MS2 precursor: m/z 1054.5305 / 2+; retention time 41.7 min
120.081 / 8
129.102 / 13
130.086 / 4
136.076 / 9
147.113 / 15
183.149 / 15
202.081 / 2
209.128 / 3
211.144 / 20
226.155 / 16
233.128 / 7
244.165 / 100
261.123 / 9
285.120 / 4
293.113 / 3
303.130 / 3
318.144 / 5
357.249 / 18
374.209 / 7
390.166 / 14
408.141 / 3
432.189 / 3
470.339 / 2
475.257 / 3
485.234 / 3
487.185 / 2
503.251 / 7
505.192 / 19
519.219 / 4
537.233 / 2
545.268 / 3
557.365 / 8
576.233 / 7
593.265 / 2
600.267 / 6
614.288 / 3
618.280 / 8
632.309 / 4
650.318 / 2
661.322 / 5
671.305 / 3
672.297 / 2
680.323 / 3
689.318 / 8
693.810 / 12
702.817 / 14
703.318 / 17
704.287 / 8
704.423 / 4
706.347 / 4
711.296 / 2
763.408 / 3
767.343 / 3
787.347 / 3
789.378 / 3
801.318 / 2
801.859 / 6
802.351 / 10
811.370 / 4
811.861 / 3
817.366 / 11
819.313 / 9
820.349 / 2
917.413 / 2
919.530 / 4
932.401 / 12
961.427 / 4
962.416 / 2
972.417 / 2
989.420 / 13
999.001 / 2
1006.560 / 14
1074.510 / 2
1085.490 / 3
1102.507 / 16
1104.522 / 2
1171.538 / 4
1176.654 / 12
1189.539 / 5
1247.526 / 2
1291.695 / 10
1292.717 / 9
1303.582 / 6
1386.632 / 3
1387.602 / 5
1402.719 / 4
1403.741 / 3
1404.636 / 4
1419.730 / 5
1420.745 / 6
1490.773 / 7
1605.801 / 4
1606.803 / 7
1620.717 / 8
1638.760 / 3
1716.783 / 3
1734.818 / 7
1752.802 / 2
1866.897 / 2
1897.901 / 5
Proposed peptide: LPYEDAQDGISNTFSIIPK
Match confidence: probable, 90%
Alternative assignments: PLYEDAQDGISNTFSIIPK, unlikely, 10%
Two adjacent residues could be the other way round.
Monoisotopic mass: 2107.0474 Da
Precursor mass error: -0.4 ppm
Matched intensity: 77%
Bond coverage: 17 of 18
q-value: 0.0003
Measured neutral mass: 2107.046 Da
Matched peaks (best match):
| m/z | ion |
|---|---|
| 147.113 | y_1 |
| 244.165 | y_2 |
| 357.249 | y_3 |
| 470.339 | y_4 |
| 557.365 | y_5 |
| 704.423 | y_6 |
| 919.530 | y_8 |
| 1006.560 | y_9 |
| 1176.654 | y_11 |
| 1291.695 | y_12 |
| 1419.730 | y_13 |
| 1490.773 | y_14 |
| 1605.801 | y_15 |
| 1897.901 | y_17 |
| 211.144 | b_2 |
| 374.209 | b_3 |
| 503.251 | b_4 |
| 618.280 | b_5 |
| 689.318 | b_6 |
| 817.366 | b_7 |
| 932.401 | b_8 |
| 989.420 | b_9 |
| 1102.507 | b_10 |
| 1189.539 | b_11 |
| 1303.582 | b_12 |
| 1404.636 | b_13 |
| 1638.760 | b_15 |
| 129.102 | y_1-H2O |
| 130.086 | y_1-NH3 |
| 226.155 | y_2-H2O |
| 1402.719 | y_13-NH3 |
| 485.234 | b_4-H2O |
| 600.267 | b_5-H2O |
| 671.305 | b_6-H2O |
| 1085.490 | b_10-NH3 |
| 1171.538 | b_11-H2O |
| 1386.632 | b_13-H2O |
| 1387.602 | b_13-NH3 |
| 1620.717 | b_15-H2O |
| 1734.818 | b_16-NH3 |
| 183.149 | a_2 |
| 475.257 | a_4 |
| 661.322 | a_6 |
| 789.378 | a_7 |
| 961.427 | a_9 |
| 1074.510 | a_10 |
| 202.081 | int(SN) |
| 233.128 | int(PY-CO) |
| 261.123 | int(PY) |
| 285.120 | int(SNT-H2O) |
| 293.113 | int(YE) |
| 303.130 | int(SNT) |
| 390.166 | int(PYE) |
| 408.141 | int(YED) |
| 505.192 | int(PYED) |
| 576.233 | int(PYEDA) |
| 704.287 | int(PYEDAQ) |
| 120.081 | imm. F |
| 136.076 | imm. Y |
| 1420.745 | y_13 isotope |
| 1606.803 | y_15 isotope |

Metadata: The peptides result from digestion with trypsin. Acquisition details: instrument Q Exactive HF, fragmentation HCD.